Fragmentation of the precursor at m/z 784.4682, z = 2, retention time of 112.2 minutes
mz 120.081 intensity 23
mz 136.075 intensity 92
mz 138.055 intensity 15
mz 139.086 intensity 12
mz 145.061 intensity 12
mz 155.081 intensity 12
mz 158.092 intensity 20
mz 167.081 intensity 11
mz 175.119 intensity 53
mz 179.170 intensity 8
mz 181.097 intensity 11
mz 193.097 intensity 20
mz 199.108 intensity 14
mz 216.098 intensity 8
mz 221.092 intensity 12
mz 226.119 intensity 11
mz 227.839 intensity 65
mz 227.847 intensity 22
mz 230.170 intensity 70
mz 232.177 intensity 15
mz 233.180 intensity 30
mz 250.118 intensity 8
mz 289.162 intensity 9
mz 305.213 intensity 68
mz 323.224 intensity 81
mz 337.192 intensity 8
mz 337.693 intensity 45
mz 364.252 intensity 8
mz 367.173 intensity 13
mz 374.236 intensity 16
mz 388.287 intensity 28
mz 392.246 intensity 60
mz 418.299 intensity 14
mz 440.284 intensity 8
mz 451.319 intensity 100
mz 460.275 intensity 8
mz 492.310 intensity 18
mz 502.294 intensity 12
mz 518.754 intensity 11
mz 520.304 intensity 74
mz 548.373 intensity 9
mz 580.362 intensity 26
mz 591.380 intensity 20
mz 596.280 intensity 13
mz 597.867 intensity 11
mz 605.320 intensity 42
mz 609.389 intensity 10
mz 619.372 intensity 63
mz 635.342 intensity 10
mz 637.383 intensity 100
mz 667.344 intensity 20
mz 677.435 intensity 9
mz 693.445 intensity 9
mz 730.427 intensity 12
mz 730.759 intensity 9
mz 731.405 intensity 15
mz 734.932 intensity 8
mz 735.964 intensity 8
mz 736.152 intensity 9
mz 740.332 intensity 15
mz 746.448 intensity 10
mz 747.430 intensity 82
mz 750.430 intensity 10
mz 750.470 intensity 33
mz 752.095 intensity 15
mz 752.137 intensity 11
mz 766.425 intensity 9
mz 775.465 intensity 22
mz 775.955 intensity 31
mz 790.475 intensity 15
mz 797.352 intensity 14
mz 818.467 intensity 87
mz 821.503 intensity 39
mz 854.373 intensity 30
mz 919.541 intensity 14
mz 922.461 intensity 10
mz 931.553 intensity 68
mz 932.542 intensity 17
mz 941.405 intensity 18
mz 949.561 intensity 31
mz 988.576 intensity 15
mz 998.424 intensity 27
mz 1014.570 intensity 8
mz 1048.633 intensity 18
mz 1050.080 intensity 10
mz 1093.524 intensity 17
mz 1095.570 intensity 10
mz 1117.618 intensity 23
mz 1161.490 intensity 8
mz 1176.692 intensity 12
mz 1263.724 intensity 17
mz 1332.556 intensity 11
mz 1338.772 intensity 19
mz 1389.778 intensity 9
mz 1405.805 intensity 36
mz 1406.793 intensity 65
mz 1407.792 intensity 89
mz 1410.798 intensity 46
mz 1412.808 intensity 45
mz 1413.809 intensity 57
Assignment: [TMTpro]-SQVQAIGEK[TMTpro] (prob. 99%)
Molecular formula: C56[13C]14H120N14[15N]4O21 | Calculated monoisotopic mass: 1566.9227 Da | Precursor mass error: -0.5 ppm | Intensity explained: 39% | Bonds covered: 8 of 8 | Measured neutral mass: 1566.922 Da | Stretches of unproven order: none
Identified fragments: 305.213 is tag ion; 364.252 is a1; 392.246 is b1; 451.319 is y1; 492.310 is a2; 502.294 is b2-18; 520.304 is b2; 580.362 is y2; 591.380 is a3; 619.372 is b3; 637.383 is y3; 747.430 is b4; 750.470 is y4; 775.465 is p-18^2; 775.955 is p-17^2; 790.475 is a5; 818.467 is b5; 821.503 is y5; 931.553 is b6; 932.542 is y6-17; 949.561 is y6; 988.576 is b7; 1048.633 is y7; 1117.618 is b8; 1176.692 is y8

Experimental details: The sample material stems from Homo sapiens. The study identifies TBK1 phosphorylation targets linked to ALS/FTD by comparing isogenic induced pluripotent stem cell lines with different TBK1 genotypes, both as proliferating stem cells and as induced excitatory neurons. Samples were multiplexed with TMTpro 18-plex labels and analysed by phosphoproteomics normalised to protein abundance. Recorded for this sample: method: TMTpro 18-plex, Orbitrap HCD MS2. The peptides come from proteins digested with trypsin. The fragments were produced by HCD.